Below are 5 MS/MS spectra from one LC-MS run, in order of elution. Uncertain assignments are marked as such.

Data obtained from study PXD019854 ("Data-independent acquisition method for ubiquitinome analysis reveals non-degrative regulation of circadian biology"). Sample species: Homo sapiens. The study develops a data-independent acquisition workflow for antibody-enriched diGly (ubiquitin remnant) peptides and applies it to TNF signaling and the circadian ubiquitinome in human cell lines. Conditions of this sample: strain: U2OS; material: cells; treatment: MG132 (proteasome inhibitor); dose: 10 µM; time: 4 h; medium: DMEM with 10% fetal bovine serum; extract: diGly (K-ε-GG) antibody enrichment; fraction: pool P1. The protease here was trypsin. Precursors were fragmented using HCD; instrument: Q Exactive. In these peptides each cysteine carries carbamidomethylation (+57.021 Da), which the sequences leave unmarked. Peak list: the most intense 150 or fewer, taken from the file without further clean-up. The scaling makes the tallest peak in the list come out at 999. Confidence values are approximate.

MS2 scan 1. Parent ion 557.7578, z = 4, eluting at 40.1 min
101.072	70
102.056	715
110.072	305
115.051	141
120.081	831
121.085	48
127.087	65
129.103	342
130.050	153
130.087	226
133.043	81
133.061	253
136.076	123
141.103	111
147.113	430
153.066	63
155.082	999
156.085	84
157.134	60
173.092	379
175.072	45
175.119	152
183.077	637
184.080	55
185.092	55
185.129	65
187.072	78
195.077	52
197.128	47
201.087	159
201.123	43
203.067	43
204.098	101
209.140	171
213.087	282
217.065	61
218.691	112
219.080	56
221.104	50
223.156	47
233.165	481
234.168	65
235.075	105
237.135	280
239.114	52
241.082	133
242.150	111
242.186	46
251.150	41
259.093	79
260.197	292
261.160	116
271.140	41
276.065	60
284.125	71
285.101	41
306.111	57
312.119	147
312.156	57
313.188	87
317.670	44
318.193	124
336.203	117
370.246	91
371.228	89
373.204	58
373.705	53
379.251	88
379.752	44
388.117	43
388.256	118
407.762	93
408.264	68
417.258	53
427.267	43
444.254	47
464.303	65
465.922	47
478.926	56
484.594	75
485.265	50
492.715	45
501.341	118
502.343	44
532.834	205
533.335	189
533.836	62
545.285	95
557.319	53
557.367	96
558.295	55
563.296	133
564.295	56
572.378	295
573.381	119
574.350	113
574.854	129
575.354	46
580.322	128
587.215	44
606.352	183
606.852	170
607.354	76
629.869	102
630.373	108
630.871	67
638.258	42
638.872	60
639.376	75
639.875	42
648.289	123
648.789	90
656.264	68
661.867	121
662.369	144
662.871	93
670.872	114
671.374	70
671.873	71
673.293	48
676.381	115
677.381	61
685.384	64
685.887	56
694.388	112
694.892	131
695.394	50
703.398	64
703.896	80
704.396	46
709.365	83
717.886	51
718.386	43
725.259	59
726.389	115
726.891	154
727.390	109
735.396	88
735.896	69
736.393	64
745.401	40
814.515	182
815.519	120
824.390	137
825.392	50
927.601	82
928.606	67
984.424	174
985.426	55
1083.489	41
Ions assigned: 102.06 = imm. E, 120.08 = imm. F, 121.09 = imm. F M+1, 133.04 = imm. C(cam), 136.08 = imm. Y, 175.12 = y_1, 233.17 = a_2, 234.17 = a_2 M+1, 261.16 = b_2, 417.26 = y_2, 492.72 = y_6^2, 563.30 = y_3-NH3, 564.30 = y_3-NH3 M+1, 580.32 = y_3, 648.29 = y_9^2, 648.79 = y_9^2 M+1, 709.37 = y_4, 824.39 = y_5, 825.39 = y_5 M+1, 984.42 = y_6, 985.43 = y_6 M+1, 1083.49 = y_7
Potential peptides:
1. FLSDK[GG]NNPDVCDEYK[GG]R: moderate

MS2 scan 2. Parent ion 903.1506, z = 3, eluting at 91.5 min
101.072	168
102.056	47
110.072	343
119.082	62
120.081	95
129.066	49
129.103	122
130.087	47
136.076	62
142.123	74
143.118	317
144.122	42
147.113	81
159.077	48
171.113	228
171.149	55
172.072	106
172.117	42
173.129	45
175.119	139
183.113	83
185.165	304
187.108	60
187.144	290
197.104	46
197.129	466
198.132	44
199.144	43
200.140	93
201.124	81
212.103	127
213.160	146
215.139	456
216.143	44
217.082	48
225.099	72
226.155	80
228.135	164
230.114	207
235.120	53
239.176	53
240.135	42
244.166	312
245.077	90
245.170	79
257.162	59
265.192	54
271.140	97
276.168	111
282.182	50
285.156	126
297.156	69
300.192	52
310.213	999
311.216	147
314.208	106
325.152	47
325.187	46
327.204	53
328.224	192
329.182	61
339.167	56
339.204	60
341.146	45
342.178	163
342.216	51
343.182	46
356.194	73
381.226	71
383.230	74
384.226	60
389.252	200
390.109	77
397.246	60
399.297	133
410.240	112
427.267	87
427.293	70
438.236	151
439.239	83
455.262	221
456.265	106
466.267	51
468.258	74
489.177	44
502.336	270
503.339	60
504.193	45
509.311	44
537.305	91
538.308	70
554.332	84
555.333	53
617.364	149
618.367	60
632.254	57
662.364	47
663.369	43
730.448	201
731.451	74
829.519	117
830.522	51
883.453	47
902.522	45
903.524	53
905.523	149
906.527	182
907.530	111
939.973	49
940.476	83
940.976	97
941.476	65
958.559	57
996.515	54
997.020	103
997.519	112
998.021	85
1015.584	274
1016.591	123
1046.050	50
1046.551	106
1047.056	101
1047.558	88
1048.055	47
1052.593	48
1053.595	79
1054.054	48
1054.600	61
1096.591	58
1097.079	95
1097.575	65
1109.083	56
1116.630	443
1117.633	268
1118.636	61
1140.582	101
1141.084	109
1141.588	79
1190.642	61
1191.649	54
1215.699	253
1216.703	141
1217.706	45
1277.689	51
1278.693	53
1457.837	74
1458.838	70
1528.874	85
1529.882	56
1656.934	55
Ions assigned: 101.07 = internal-GA-CO, 102.06 = imm. E, 129.07 = internal-GA, 159.08 = internal-GT, 173.13 = internal-VT-CO, 175.12 = y_1, 183.11 = internal-VT-H2O, 185.17 = internal-LV-CO, 187.11 = internal-VS, 187.14 = a_2, 197.13 = b_2-H2O, 198.13 = b_2-H2O M+1, 201.12 = internal-VT, 213.16 = internal-LV, 215.14 = b_2, 216.14 = b_2 M+1, 276.17 = y_2, 282.18 = internal-LVS-H2O, 300.19 = internal-LVS, 310.21 = b_3-H2O, 311.22 = b_3-H2O M+1, 314.21 = internal-TLV, 328.22 = b_3, 342.22 = internal-K[GG]V, 389.25 = y_3, 399.30 = a_4, 427.29 = b_4, 502.34 = y_4, 503.34 = y_4 M+1, 617.36 = y_5, 618.37 = y_5 M+1, 730.45 = y_6, 731.45 = y_6 M+1, 829.52 = y_7, 830.52 = y_7 M+1, 958.56 = y_8, 1015.58 = y_9, 1016.59 = y_9 M+1, 1116.63 = y_10, 1117.63 = y_10 M+1, 1118.64 = y_10 M+2, 1140.58 = y_22^2, 1141.08 = y_22^2 M+1, 1141.59 = y_22^2 M+2, 1215.70 = y_11, 1216.70 = y_11 M+1, 1217.71 = y_11 M+2, 1457.84 = y_12, 1458.84 = y_12 M+1, 1528.87 = y_13, 1529.88 = y_13 M+1, 1656.93 = y_15
Potential peptides:
1. ITLVSSGSGTM[Oxidation]GAAK[GG]VTGEVLDILTR at M+1: very strong
Residues the ladder does not order: I1-T2, S5-M11, G12-A13

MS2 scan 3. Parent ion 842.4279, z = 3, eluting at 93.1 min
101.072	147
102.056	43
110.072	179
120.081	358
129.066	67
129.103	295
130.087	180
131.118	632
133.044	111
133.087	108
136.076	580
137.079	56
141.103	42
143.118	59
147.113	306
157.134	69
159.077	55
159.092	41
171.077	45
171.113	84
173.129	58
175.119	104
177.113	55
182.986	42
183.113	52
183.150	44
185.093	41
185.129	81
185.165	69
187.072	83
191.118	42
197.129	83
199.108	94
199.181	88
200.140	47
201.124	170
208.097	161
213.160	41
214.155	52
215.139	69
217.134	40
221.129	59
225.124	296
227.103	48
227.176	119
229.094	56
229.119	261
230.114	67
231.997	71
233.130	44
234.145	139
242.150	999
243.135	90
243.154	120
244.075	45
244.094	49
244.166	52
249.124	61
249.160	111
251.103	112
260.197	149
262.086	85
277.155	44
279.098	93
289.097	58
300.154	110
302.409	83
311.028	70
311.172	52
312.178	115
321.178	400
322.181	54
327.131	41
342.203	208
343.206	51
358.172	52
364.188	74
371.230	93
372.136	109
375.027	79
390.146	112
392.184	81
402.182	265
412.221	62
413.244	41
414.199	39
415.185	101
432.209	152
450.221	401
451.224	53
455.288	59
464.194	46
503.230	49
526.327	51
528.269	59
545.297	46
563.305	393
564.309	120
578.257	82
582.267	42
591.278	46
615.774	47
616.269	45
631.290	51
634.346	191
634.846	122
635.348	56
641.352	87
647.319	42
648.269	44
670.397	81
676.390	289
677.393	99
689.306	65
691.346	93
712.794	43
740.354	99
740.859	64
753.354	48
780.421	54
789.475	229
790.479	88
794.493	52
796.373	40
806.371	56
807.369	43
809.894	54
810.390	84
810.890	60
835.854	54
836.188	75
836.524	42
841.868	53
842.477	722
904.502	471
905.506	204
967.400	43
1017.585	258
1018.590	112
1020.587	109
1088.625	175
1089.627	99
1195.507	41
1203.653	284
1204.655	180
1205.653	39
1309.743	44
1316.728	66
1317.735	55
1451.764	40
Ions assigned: 101.07 = imm. Q, 102.06 = imm. E, 129.10 = y_1-H2O, 130.09 = y_1-NH3, 133.04 = imm. C(cam), 136.08 = imm. Y, 137.08 = imm. Y M+1, 147.11 = y_1, 157.13 = internal-AL-CO, 159.08 = internal-DA-CO, 185.13 = internal-AL, 187.07 = internal-DA, 199.18 = internal-LL-CO, 201.12 = internal-LD-CO, 214.16 = a_2, 215.14 = internal-IE-CO, 225.12 = b_2-NH3, 227.18 = internal-LL, 229.12 = internal-LD, 230.11 = internal-TQ, 234.15 = y_2, 242.15 = b_2, 243.14 = internal-IE, 243.15 = b_2 M+1, 244.08 = internal-CT-H2O, 249.16 = internal-YL-CO, 251.10 = internal-DY-CO, 262.09 = internal-CT, 277.16 = internal-YL, 279.10 = internal-DY, 289.10 = internal-QC, 300.15 = internal-LDA, 321.18 = y_3, 322.18 = y_3 M+1, 342.20 = internal-LDL, 343.21 = internal-LDL M+1, 358.17 = internal-K[GG]D, 372.14 = internal-QCT-H2O, 390.15 = internal-QCT, 392.18 = internal-DYL, 402.18 = b_3, 413.24 = internal-LDAL, 415.19 = internal-DALD, 432.21 = y_4-H2O, 450.22 = y_4, 451.22 = y_4 M+1, 455.29 = internal-LDLL, 503.23 = b_4, 545.30 = y_5-H2O, 563.31 = y_5, 564.31 = y_5 M+1, 578.26 = internal-GK[GG]DY, 631.29 = b_5, 676.39 = y_6, 677.39 = y_6 M+1, 789.48 = y_7, 790.48 = y_7 M+1, 904.50 = y_8, 905.51 = y_8 M+1, 1017.59 = y_9, 1018.59 = y_9 M+1, 1088.63 = y_10, 1089.63 = y_10 M+1, 1203.65 = y_11, 1204.66 = y_11 M+1, 1205.65 = y_11 M+2, 1316.73 = y_12, 1317.74 = y_12 M+1
Potential peptides:
1. LQCTQGK[GG]DYLDALDLLIESSK at M+1: very strong
Residues the ladder does not order: L1-Q2, G6-Y9

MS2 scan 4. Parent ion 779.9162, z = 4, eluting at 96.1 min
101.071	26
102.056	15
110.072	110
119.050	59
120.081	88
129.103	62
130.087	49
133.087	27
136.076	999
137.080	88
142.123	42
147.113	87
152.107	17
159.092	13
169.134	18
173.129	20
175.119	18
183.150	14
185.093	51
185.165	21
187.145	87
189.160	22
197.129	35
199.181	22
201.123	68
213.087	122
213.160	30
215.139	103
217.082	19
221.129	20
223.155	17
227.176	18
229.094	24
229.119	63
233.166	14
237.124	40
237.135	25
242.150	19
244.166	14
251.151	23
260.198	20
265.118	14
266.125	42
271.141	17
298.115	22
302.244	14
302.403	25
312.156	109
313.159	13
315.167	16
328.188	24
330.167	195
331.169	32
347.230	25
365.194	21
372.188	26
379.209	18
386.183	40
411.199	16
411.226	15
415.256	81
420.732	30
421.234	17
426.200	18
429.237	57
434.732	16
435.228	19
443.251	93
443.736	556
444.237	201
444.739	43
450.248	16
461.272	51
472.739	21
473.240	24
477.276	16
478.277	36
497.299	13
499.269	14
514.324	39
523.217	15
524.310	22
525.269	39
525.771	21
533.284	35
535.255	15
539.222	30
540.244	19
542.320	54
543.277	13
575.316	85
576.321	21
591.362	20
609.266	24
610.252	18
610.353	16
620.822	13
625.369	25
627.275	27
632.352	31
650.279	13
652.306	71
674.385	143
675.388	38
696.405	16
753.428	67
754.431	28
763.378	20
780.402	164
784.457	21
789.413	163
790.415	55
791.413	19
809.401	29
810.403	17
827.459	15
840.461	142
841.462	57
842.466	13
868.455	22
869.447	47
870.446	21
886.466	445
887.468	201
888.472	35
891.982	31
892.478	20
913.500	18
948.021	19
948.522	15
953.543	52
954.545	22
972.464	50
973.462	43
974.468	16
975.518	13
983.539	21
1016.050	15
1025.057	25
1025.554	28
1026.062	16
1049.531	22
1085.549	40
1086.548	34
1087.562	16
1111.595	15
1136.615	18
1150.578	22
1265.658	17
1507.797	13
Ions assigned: 101.07 = imm. Q, 102.06 = imm. E, 110.07 = imm. H, 129.10 = y_1-H2O, 130.09 = y_1-NH3, 136.08 = imm. Y, 137.08 = imm. Y M+1, 147.11 = y_1, 173.13 = internal-SI-CO, 185.09 = internal-PD-CO, 185.17 = internal-LV-CO, 187.15 = a_2, 197.13 = b_2-H2O, 199.18 = internal-LI-CO, 201.12 = internal-SI, 213.09 = internal-PD, 213.16 = internal-LV, 215.14 = b_2, 217.08 = internal-TD, 227.18 = internal-LI, 229.09 = internal-NN, 229.12 = internal-DL, 237.12 = internal-TY-CO, 237.14 = internal-VH, 242.15 = internal-QL, 260.20 = y_2, 265.12 = internal-TY, 266.13 = internal-HQ, 312.16 = b_3-H2O, 313.16 = b_3-H2O M+1, 315.17 = internal-NSI, 328.19 = internal-DLV, 330.17 = b_3, 331.17 = b_3 M+1, 347.23 = y_3, 365.19 = internal-VHQ, 372.19 = internal-K[GG]E, 379.21 = internal-HQL, 415.26 = a_4, 426.20 = internal-PDVN, 429.24 = internal-TDLV, 434.73 = y_8-H2O^2, 435.23 = y_8-NH3^2, 443.25 = b_4, 443.74 = y_8^2, 444.24 = y_8^2 M+1, 444.74 = y_8^2 M+2, 450.25 = internal-HQLA, 461.27 = y_4, 478.28 = internal-IVHQ, 514.32 = a_5, 524.31 = b_5-H2O, 525.27 = y_9^2, 525.77 = y_9^2 M+1, 535.26 = internal-K[GG]EY, 540.24 = internal-PDVNN, 542.32 = b_5, 575.32 = y_5, 576.32 = y_5 M+1, 627.28 = internal-PDVNNS, 632.35 = b_15^3, 650.28 = internal-K[GG]EYD, 674.39 = y_6, 675.39 = y_6 M+1, 784.46 = b_6, 789.41 = y_7, 790.42 = y_7 M+1, 791.41 = y_7 M+2, 868.46 = y_8-H2O, 869.45 = y_8-NH3, 870.45 = y_8-NH3 M+1, 886.47 = y_8, 887.47 = y_8 M+1, 888.47 = y_8 M+2, 913.50 = b_7, 948.02 = b_15^2, 948.52 = b_15^2 M+1, 983.54 = b_16^2, 1025.06 = b_17-H2O^2, 1025.55 = b_17-H2O^2 M+1, 1026.06 = b_17-H2O^2 M+2, 1049.53 = y_9, 1150.58 = y_10
Potential peptides:
1. LTDLVK[GG]EYDLIVHQLATYPDVNNSIK at M+1: very strong
Residues the ladder does not order: L1-T2, Y8-L15

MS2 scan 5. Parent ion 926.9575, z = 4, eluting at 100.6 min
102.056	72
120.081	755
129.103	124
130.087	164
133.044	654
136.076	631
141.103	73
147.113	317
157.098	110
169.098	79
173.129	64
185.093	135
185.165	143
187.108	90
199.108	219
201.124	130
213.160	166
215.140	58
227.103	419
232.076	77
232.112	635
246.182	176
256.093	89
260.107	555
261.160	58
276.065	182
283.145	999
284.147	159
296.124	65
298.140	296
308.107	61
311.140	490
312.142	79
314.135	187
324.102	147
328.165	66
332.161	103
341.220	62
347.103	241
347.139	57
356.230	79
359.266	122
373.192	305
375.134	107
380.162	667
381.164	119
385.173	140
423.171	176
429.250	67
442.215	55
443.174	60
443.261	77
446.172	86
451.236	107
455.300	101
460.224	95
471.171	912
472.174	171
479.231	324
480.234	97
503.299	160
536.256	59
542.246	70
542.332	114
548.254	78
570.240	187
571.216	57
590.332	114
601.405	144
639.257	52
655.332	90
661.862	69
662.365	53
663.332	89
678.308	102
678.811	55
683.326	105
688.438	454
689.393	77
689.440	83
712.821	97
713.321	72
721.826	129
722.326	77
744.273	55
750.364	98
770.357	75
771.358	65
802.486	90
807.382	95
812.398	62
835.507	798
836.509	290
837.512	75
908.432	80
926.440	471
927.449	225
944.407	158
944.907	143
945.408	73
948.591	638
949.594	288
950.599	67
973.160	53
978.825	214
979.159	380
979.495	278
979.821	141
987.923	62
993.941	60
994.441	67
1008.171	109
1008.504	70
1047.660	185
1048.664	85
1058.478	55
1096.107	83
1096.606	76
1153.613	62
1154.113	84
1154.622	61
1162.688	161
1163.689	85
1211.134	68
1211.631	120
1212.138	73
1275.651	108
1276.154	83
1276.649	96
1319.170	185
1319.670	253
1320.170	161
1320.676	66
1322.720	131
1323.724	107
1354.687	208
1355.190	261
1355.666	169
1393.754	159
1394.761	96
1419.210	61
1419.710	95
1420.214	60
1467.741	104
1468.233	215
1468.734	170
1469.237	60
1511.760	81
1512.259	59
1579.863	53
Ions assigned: 102.06 = imm. E, 120.08 = imm. F, 129.10 = y_1-H2O, 130.09 = y_1-NH3, 133.04 = imm. C(cam), 136.08 = imm. Y, 147.11 = y_1, 157.10 = internal-SP-CO, 169.10 = internal-SV-H2O, 173.13 = internal-LS-CO, 185.09 = internal-SP, 185.17 = internal-VL-CO, 187.11 = internal-SV, 199.11 = internal-PE-CO, 201.12 = internal-LS, 213.16 = internal-VL, 227.10 = internal-PE, 232.08 = internal-AC, 232.11 = internal-CV-CO, 246.18 = y_2, 260.11 = internal-CV, 261.16 = internal-LF, 276.07 = internal-CD, 283.15 = a_2, 284.15 = a_2 M+1, 296.12 = internal-SPE-H2O, 298.14 = internal-PEA, 311.14 = b_2, 312.14 = b_2 M+1, 314.14 = internal-SPE, 324.10 = internal-YC, 347.10 = internal-ACD, 356.23 = internal-K[GG]L, 359.27 = y_3, 373.19 = internal-CVL, 375.13 = internal-CDV, 385.17 = internal-SPEA, 423.17 = internal-YCV, 443.17 = a_3, 443.26 = internal-SK[GG]L, 446.17 = internal-VACD, 455.30 = internal-K[GG]LV, 460.22 = internal-CVLS, 471.17 = b_3, 472.17 = b_3 M+1, 536.26 = internal-YCVL, 542.25 = a_4, 542.33 = internal-SK[GG]LV, 570.24 = b_4, 590.33 = internal-LFSK[GG], 601.41 = y_4, 655.33 = a_5, 661.86 = y_10^2, 662.37 = y_10^2 M+1, 683.33 = b_5, 688.44 = y_5, 689.44 = y_5 M+1, 770.36 = b_6, 771.36 = b_6 M+1, 835.51 = y_6, 836.51 = y_6 M+1, 837.51 = y_6 M+2, 948.59 = y_7, 949.59 = y_7 M+1, 950.60 = y_7 M+2, 978.83 = y_25^3, 979.16 = y_25^3 M+1, 979.50 = y_25^3 M+2, 979.82 = y_25^3 M+3, 1047.66 = y_8, 1048.66 = y_8 M+1, 1096.11 = y_18^2, 1096.61 = y_18^2 M+1, 1153.61 = y_19^2, 1154.11 = y_19^2 M+1, 1154.62 = y_19^2 M+2, 1162.69 = y_9, 1163.69 = y_9 M+1, 1211.13 = y_20^2, 1211.63 = y_20^2 M+1, 1212.14 = y_20^2 M+2, 1275.65 = y_21^2, 1276.15 = y_21^2 M+1, 1276.65 = y_21^2 M+2, 1319.17 = y_22^2, 1319.67 = y_22^2 M+1, 1320.17 = y_22^2 M+2, 1320.68 = y_22^2 M+3, 1322.72 = y_10, 1323.72 = y_10 M+1, 1354.69 = y_23^2, 1355.19 = y_23^2 M+1, 1393.75 = y_11, 1394.76 = y_11 M+1, 1419.21 = y_24^2, 1419.71 = y_24^2 M+1, 1420.21 = y_24^2 M+2, 1467.74 = y_25^2, 1468.23 = y_25^2 M+1, 1468.73 = y_25^2 M+2, 1469.24 = y_25^2 M+3, 1579.86 = y_13
Potential peptides:
1. FYCVLSPEASEDDLNRLDSVACDVLFSK[GG]LVK at M+1: very strong
Residues the ladder does not order: F1-Y2, L14-D18, S19-V20